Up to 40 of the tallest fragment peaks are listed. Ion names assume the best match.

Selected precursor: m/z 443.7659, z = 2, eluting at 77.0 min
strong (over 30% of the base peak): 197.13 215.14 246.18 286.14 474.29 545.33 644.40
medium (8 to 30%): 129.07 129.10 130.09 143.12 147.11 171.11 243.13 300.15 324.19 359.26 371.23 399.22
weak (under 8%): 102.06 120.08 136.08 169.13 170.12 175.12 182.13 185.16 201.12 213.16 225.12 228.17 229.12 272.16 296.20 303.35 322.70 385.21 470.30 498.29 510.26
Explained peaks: 147.11: y1 | 246.18: y2 | 359.26: y3 | 474.29: y4 | 545.33: y5 | 644.40: y6 | 322.70: y6^2+ | 243.13: b2 | 129.10: y1-H2O | 130.09: y1-NH3 | 228.17: y2-H2O | 225.12: b2-H2O | 324.19: b3-H2O | 510.26: b5-H2O | 102.06: a1 | 215.14: a2 | 143.12: internal VA-CO | 171.11: internal VA | 185.16: internal IV-CO | 201.12: internal DI-CO | 213.16: internal IV | 229.12: internal DI | 286.14: internal VAD | 300.15: internal ADI | 399.22: internal IVAD
Likeliest peptide: EIVADIVK 99%
Mods: none | Elemental formula: C40H71N9O13 | Calculated monoisotopic mass: 885.5171 Da | Intensity explained: 77% | Cleavages seen: 6 of 7 | Protein: Isocitrate dehydrogenase [NADP] (NAMH_1235, B9L5J0) | Residues: 387-394 | Stretches of unproven order: E1-I2

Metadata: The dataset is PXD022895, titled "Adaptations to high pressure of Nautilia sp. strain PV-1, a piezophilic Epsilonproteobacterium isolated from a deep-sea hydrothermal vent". Origin (species): Nautilia sp. PV-1. The sample: strain: PV-1; material: cells; genome: NZ_CP026530. The digestion used trypsin. MS instrument: Q Exactive HF.